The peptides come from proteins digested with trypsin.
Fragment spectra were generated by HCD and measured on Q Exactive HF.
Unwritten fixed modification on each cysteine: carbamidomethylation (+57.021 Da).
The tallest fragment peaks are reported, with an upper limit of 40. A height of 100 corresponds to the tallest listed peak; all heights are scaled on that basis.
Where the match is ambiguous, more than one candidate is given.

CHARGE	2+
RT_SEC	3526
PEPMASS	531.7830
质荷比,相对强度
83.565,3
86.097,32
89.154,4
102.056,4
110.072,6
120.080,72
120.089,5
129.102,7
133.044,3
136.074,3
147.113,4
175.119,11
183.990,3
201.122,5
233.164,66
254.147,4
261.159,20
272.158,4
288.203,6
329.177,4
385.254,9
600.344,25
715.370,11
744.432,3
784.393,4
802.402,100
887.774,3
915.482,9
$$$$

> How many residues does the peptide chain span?
A total of 9 residues.

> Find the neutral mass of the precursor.
1061.551 Da, the result of (m/z minus 1.00728) times 2.

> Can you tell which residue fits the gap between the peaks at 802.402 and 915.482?
The match is leucine or isoleucine (L/I): gap 113.080, residue mass 113.084.

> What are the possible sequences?
FLSDTNPLR (0.99)

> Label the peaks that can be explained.
- 802.402: y7
- 120.080: Imm-F
- 233.164: a2
- 86.097: Imm-L/I
- 600.344: y5
- 261.159: b2
- 175.119: y1
- 715.370: y6
- 915.482: y8
- 385.254: y3
- 288.203: y2
- 201.122: int(LS)
- 784.393: y7-H2O

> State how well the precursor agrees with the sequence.
Calculated m/z 531.7826 implies an error of +0.8 ppm.